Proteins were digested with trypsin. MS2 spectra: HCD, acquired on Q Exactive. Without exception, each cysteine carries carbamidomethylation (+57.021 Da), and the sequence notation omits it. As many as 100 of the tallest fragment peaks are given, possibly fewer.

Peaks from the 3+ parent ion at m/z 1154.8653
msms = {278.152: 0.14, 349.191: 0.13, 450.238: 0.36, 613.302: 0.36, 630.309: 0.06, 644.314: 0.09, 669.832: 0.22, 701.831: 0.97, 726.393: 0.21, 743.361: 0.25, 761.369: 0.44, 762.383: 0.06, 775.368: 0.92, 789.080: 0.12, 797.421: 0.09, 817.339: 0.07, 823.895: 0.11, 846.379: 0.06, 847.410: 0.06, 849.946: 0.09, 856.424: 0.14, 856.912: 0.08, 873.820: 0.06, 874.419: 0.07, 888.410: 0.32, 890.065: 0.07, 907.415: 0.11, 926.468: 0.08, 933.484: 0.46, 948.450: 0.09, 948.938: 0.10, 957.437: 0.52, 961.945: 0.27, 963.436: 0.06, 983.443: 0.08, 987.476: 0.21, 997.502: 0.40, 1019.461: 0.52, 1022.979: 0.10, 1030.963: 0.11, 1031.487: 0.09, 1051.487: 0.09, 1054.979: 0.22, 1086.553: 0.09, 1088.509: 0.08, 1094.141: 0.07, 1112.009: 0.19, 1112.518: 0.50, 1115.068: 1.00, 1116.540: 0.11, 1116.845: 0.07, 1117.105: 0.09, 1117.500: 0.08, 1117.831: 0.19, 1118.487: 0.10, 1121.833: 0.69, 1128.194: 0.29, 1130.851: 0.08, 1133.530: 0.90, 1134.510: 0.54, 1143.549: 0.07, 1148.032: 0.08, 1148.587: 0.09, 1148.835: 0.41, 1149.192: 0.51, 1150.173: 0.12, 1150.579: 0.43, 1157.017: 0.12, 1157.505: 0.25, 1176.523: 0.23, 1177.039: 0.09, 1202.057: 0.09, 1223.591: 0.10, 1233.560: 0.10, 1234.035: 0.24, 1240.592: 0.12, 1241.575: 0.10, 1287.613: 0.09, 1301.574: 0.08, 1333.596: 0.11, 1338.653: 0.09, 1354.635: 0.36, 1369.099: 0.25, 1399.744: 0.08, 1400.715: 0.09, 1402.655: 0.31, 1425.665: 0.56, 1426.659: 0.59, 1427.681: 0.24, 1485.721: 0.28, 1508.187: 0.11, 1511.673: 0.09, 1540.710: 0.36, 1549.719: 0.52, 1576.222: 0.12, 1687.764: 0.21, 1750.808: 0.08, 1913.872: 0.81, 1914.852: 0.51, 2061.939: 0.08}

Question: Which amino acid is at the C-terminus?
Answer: Residue: lysine (K).

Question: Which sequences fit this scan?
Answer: {"IAQGAM(ox)YRGSVHDFPEFDANQDAEALYTAMK": "99%"}

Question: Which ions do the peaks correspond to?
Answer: 278.152 = y2 +MK | 349.191 = y3 +A | 450.238 = y4 +T | 613.302 = y5 +Y | 726.393 = y6 +L | 797.421 = y7 +A | 926.468 = y8 +E | 997.502 = y9 +A | 1112.518 = y10 +D | 1240.592 = y11 +Q | 1354.635 = y12 +N | 1425.665 = y13 +A | 1540.710 = y14 +D | 1687.764 = y15 +F | 1913.872 = y17 +PE | 957.437 = y17²⁺ | 1030.963 = y18²⁺ +F | 1157.017 = y20²⁺ +HD | 1511.673 = y26²⁺ | 1051.487 = b10 | 1150.579 = b11 +V | 1287.613 = b12 +H | 644.314 = b12²⁺ | 1402.655 = b13 +D | 701.831 = b13²⁺ | 1549.719 = b14 +F | 775.368 = b14²⁺ | 823.895 = b15²⁺ +P | 888.410 = b16²⁺ +E | 961.945 = b17²⁺ +F | 1019.461 = b18²⁺ +D | 1054.979 = b19²⁺ +A | 1112.009 = b20²⁺ +N | 1233.560 = b22²⁺ +QD | 1333.596 = b24²⁺ +AE | 1369.099 = b25²⁺ +A | 948.938 = y17-NH3²⁺ | 1133.530 = b11-NH3 | 1338.653 = b13-CH4SO | 1485.721 = b14-CH4SO | 1149.192 = p-NH3³⁺ | 1426.659 = y13+i

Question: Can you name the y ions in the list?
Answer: y2, y3, y4, y5, y6, y7, y8, y9, y10, y11, y12, y13, y14, y15, y17, y18, y20 and y26.

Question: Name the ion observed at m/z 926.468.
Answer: The peak at m/z 926.468 is y8: the last 8 residues (EALYTAMK), charge 1+.